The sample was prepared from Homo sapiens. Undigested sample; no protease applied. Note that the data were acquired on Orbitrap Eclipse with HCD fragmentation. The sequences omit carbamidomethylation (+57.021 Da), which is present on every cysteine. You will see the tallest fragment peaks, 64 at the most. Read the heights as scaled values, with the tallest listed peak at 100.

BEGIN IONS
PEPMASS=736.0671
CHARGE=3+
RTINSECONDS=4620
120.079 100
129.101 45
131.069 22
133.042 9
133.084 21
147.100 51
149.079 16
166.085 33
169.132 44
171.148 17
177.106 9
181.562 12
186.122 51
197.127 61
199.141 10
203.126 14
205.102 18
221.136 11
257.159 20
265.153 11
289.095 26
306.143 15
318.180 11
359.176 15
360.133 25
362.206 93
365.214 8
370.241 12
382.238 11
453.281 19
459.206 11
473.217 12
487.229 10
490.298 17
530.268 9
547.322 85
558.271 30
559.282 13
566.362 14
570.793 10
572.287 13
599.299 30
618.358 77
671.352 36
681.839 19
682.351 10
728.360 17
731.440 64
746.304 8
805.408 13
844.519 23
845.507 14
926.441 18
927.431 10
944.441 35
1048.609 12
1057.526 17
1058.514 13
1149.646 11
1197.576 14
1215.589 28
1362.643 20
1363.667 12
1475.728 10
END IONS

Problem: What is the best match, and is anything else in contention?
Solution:
#1 VVCQALGSEITGFLLAGKPVF (0.99)

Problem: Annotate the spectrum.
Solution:
166.085 y1
265.153 y2
362.206 y3
490.298 y4
547.322 y5
618.358 y6
731.440 y7
844.519 y8
1048.609 y10
1149.646 y11
199.141 b2
359.176 b3
487.229 b4
558.271 b5
671.352 b6
728.360 b7
944.441 b9
1057.526 b10
1215.589 b12
1362.643 b13
1475.728 b14
926.441 b9-H2O
927.431 b9-NH3
1197.576 b12-H2O
171.148 a2
530.268 a5
169.132 PV-CO internal
186.122 GK internal
197.127 PV internal
257.159 AGK internal
289.095 CQ internal
306.143 TGF internal
318.180 GFL internal
360.133 CQA internal
370.241 LAGK internal
473.217 CQAL internal
120.079 imm F
133.042 imm C(cam)

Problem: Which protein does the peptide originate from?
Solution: Secretoglobin family 1D member 1 (SCGB1D1, O95968), residues 22 to 42.